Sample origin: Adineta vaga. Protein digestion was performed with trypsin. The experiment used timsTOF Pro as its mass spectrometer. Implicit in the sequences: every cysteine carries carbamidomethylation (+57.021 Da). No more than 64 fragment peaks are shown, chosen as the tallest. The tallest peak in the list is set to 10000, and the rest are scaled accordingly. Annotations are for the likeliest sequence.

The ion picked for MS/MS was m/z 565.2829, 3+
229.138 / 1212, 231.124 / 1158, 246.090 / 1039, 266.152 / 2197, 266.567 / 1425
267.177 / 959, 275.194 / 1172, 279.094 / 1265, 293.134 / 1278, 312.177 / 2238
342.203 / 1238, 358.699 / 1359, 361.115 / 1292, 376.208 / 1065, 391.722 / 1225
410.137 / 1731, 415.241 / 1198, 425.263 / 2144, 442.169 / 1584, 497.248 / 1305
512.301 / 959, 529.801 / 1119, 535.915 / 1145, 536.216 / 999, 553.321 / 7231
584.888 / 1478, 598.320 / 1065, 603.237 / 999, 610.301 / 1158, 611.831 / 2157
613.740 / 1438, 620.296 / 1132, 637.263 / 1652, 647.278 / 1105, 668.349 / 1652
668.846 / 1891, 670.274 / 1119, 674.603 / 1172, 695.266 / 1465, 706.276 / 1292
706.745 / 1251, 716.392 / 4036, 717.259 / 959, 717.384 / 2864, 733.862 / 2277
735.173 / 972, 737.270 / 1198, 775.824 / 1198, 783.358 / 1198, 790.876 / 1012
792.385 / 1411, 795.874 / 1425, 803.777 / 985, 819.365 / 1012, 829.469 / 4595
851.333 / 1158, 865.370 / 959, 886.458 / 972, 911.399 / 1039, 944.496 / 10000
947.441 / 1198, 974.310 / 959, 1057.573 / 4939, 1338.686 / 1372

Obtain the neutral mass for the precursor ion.
1692.827 Da, found by subtracting 1.00728 from the m/z and multiplying the difference by 3.

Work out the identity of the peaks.
y2 +HR 312.177; y3 +I 425.263; y4 +Q 553.321; y5 +Y 716.392; y5++ 358.699; y6 +L 829.469; y6++ 415.241; y7 +D 944.496; y8 +I 1057.573; y10++ +DY 668.349; y11++ +M 733.862; y12++ +N 790.876; b5 637.263; b7 +ID 865.370; internal NM 246.090; internal IDL 342.203; internal NMD 361.115; internal MDY 410.137; y10++ M+1 668.846

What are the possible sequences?
LNMDYIDLYQIHR - 0.99

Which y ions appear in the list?
y2, y3, y4, y5, y6, y7, y8, y10, y11 and y12.